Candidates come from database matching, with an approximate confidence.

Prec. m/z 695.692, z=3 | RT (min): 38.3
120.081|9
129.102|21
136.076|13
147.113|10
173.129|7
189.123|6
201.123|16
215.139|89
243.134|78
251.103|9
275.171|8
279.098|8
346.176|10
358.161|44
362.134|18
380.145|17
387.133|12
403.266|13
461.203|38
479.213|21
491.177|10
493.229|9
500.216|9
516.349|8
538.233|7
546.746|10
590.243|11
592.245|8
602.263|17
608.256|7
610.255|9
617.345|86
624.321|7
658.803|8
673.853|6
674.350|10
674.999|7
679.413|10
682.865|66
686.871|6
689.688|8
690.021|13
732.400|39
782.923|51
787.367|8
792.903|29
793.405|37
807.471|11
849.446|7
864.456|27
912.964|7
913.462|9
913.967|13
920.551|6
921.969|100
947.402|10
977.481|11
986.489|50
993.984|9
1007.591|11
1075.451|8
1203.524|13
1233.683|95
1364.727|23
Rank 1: IEDYTVMPESIQYIKQK
Confidence: 99%
Alternatives: none
Monoisotopic mass: 2084.0500 Da
Share of listed intensity explained: 76%
Bonds covered: 15 of 16
Order not fixed by the main ion series: P8-E9
Assigned peaks:
129.102  y1-18
136.076  immonium Y
147.113  y1
173.129  int(TV-28)
201.123  int(TV)
215.139  a2
243.134  b2
251.103  int(DY-28)
275.171  y2
279.098  int(DY)
358.161  b3
362.134  int(DYT-18)
380.145  int(DYT)
403.266  y3
479.213  int(DYTV)
516.349  y4
617.345  y10^2
674.350  y11-17^2
679.413  y5
682.865  y11^2
689.688  parent-18^3
690.021  parent-17^3
732.400  y12^2
782.923  y13^2
807.471  y6
864.456  y14^2
912.964  y15-18^2
913.462  y15-17^2
913.967  y15-17^2 13C
920.551  y7
921.969  y15^2
977.481  y16-18^2
986.489  y16^2
1007.591  y8
1233.683  y10
1364.727  y11

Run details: The sample: run type: standard. Fragment ions were generated by HCD. These are synthetic peptides, not a digest.